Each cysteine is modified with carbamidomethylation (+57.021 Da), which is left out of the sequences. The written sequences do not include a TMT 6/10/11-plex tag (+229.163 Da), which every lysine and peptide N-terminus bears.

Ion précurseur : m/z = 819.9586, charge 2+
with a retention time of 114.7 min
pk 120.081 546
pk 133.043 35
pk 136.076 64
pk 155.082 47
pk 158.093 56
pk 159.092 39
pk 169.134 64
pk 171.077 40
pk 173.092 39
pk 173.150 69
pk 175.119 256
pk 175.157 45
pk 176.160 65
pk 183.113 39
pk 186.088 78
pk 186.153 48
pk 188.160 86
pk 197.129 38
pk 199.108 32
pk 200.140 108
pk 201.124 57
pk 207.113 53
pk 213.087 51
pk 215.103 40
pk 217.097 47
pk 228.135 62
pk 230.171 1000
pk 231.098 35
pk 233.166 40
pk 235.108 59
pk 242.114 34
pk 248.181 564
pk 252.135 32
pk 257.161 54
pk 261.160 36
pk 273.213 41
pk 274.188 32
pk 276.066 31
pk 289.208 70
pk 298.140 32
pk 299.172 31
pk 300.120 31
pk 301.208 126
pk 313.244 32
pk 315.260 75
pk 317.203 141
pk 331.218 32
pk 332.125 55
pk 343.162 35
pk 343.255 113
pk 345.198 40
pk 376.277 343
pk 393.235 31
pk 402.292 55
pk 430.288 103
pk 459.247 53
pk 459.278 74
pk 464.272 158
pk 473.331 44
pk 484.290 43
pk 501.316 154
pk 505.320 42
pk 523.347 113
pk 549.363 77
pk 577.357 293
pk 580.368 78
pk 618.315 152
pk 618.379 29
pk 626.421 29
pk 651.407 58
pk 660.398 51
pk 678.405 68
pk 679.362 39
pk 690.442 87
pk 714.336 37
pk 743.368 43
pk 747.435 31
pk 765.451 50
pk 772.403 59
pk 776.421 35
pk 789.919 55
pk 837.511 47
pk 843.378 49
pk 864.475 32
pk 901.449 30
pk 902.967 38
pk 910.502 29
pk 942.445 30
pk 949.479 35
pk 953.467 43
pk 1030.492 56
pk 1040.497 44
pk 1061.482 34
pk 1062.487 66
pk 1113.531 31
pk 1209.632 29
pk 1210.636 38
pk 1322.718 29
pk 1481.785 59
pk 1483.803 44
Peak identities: 175.12 (y1 +R), 274.19 (y2 +V), 501.32 (y4 +NI), 949.48 (y8), 1209.63 (y10 +FI), 1322.72 (y11 +L), 317.20 (b1 +S), 430.29 (b2 +L), 577.36 (b3 +F), 690.44 (b4 +I), 837.51 (b5 +F), 158.09 (y1-NH3), 257.16 (y2-NH3), 484.29 (y4-NH3), 289.21 (a1), 402.29 (a2), 549.36 (a3), 343.16 (internal-DNI), 120.08 (imm(F)), 230.17 (whole tag), 1210.64 (y10 iso1)
Putative peptide: SLFIFGEDNIVR, secure, 99%
Modified residues: only the fixed ones | Molecular formula: C73[13C]4H120N17[15N]O21 | Theoretical neutral mass: 1637.8980 Da | Matched intensity: 39% | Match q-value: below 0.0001 | Protein match: Voltage-dependent R-type calcium channel subunit alpha-1E (Cacna1e, Q61290) | Taxon: Mus musculus | Measured neutral mass: 1637.903 Da | Order not fixed by the main ion series: G6-D8, N9-I10

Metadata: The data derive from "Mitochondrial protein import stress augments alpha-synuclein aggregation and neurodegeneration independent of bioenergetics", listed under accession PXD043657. Species sampled: Mus musculus. The sample: material: spinal cord, Triton X-100 insoluble fraction; extract: 0.5% Triton X-100 insoluble fraction. The protease here was trypsin. The mass spectrometer used for acquisition was Orbitrap Fusion Lumos.